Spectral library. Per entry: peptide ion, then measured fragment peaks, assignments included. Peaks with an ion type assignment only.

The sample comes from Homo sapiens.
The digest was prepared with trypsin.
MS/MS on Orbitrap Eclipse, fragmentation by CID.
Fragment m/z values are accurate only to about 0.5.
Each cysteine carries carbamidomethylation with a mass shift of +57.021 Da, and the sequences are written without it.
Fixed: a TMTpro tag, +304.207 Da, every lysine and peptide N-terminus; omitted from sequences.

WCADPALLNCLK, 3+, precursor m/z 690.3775
419.9 9 y(4)^2
451.3 100 y(1)
452.3 27 y(1) M+1
476.5 18 y(5)^2
503.4 21 b(6)^2
533.1 11 y(6)^2
560.0 67 b(7)^2
564.4 55 y(2)
565.3 25 y(2) M+1
616.6 82 b(8)^2
673.5 33 b(9)^2
724.5 21 y(3)
725.5 9 y(3) M+1
744.6 9 b(10)-H2O^2
753.7 95 b(10)^2
821.5 6 y(4)-NH3
837.5 13 b(4)
838.5 28 y(4)
1005.4 6 b(6)
1118.5 8 b(7)
1231.6 6 b(8)
1232.7 11 y(8)
Confidence in the match: 99%

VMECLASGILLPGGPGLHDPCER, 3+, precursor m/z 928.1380
504.8 45 b(6)^2
561.2 52 y(4)
562.1 17 y(4) M+1
633.4 36 b(9)^2
646.5 64 y(12)^2
664.3 12 b(3)
702.9 16 y(13)^2
824.3 14 b(4)
1008.6 14 b(6)
1080.4 13 y(9)
1095.4 11 b(7)
1111.7 56 b(19)^2
1152.4 13 b(8)
1265.5 10 b(9)
1291.5 100 y(12)
1292.5 63 y(12) M+1
1304.8 14 b(22)^2
1378.6 12 b(10)
1404.6 12 y(13)
1491.7 24 b(11)
1492.7 17 b(11) M+1
Confidence in the match: 99%

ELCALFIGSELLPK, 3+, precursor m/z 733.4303
451.3 4 y(1)
547.4 5 b(2)
548.4 69 y(2)
549.4 14 y(2) M+1
576.5 4 b(7)^2
604.9 6 b(8)^2
661.4 9 y(3)
662.5 2 y(3) M+1
704.1 13 b(10)-H2O^2
713.1 7 b(10)^2
769.6 58 b(11)^2
774.6 3 y(4)
826.1 100 b(12)^2
Confidence in the match: 99%

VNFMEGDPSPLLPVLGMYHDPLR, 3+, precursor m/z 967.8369
385.2 14 y(3)
649.4 23 y(11)^2
811.2 54 y(14)^2
893.9 20 y(16)-H2O^2
903.2 96 y(16)^2
951.5 16 y(17)-H2O^2
988.4 17 y(8)
989.4 11 y(8) M+1
1097.5 100 b(7)
1098.5 43 b(7) M+1
1259.4 31 b(20)^2
1281.5 32 b(9)
1282.5 16 b(9) M+1
1297.6 77 y(11)
1298.6 55 y(11) M+1
Confidence in the match: 99%